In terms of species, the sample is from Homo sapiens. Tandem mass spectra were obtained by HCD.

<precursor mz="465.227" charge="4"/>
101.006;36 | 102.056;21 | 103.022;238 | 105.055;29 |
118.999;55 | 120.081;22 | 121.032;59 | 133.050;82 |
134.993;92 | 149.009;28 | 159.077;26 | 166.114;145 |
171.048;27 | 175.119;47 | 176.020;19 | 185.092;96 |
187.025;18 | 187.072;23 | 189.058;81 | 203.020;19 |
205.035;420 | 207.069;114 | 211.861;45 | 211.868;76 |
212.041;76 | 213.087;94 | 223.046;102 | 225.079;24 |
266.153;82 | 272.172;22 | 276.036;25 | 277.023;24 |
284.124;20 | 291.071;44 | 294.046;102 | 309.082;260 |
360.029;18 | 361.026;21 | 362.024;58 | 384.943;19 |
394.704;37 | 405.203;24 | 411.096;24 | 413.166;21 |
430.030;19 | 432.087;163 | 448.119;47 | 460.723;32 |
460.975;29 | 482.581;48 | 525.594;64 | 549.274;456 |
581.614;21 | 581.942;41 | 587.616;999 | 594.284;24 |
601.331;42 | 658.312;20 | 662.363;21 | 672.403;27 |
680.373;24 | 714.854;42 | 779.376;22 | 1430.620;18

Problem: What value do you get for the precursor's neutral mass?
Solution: 1856.879 Da, the result of (m/z minus 1.00728) times 4.

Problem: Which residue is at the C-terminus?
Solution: Arginine (R).

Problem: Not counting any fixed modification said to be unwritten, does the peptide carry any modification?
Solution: No modification to report.

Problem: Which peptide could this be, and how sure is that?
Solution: PDAELQRMEQEAERR
Reliability: 0.99

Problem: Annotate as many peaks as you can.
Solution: 102.056: immonium E, 159.077: internal DA-CO, 166.114: y2(2+), 175.119: y1, 185.092: a2, 187.072: internal DA, 213.087: b2, 266.153: y4(2+), 284.124: b3, 394.704: y6(2+), 413.166: b4, 460.723: precursor-H2O(4+), 460.975: precursor-NH3(4+), 482.581: y11(3+), 525.594: y12(3+), 549.274: y13(3+), 587.616: y14(3+), 594.284: y9-NH3(2+), 658.312: y10-NH3(2+), 714.854: y11-NH3(2+), 779.376: y12-NH3(2+)